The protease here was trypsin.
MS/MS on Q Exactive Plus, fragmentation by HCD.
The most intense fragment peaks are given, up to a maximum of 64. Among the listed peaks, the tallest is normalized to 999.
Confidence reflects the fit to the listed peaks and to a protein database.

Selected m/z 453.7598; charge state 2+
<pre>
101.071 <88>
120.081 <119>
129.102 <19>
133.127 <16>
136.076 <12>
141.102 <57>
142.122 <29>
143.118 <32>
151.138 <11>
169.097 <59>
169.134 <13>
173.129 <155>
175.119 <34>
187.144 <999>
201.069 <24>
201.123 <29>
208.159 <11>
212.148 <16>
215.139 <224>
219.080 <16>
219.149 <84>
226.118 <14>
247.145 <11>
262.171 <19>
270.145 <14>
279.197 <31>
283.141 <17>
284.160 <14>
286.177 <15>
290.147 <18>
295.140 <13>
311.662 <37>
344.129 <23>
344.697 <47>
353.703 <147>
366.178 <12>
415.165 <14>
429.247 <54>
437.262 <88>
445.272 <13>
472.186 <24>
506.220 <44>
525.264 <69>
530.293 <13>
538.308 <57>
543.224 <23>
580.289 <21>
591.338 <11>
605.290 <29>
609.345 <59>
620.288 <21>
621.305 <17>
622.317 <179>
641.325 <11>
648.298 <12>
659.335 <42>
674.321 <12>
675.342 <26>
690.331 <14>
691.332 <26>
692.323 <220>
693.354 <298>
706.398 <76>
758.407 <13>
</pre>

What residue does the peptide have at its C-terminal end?
K (lysine).

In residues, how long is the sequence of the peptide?
Length: 9 residues.

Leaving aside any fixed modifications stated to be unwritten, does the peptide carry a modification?
The answer is yes: a heavy SILAC label on K9.

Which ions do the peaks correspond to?
- 212.15: y2 +GK[Label:13C(6)15N(2)]
- 437.26: y4 +PQ
- 538.31: y5 +T
- 609.35: y6 +A
- 706.40: y7 +P
- 353.70: y7^2+
- 201.12: b2 +SL
- 591.34: y6-H2O
- 344.70: y7-H2O^2+
- 173.13: a2
- 101.07: immonium Q

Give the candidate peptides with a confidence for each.
1. SLPATPQGK[Label:13C(6)15N(2)], 0.99

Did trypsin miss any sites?
The peptide contains none.